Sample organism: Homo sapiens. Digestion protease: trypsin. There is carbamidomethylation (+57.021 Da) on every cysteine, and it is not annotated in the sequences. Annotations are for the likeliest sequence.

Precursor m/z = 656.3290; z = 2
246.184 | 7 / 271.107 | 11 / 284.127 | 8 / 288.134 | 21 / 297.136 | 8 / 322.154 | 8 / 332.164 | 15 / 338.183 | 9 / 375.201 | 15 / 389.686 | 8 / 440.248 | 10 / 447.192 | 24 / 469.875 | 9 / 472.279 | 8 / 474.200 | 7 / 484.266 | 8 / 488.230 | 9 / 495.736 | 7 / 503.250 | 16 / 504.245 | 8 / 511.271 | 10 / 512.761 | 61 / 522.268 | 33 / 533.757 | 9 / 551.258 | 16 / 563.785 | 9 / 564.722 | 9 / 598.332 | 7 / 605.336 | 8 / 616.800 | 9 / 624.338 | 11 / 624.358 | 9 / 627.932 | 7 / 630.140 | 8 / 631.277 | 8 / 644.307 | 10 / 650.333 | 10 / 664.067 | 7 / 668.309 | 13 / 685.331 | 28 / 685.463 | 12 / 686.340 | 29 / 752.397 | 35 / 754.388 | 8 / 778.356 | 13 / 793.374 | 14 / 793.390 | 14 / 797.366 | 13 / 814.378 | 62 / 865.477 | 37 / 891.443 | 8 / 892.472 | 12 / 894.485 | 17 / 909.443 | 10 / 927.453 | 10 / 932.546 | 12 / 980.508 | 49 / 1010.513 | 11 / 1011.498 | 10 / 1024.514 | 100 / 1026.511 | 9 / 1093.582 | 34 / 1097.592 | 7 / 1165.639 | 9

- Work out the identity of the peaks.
  288.134	b2
375.201	y3
503.250	int(PIEY)
504.245	y8-NH3++
512.761	y8++
522.268	y4
668.309	y5-NH3
685.331	y5
814.378	y6
909.443	y7-H2O
927.453	y7
1024.514	y8

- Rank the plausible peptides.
  WTPIEYFNNK, probability 0.90

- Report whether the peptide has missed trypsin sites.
  No site was missed.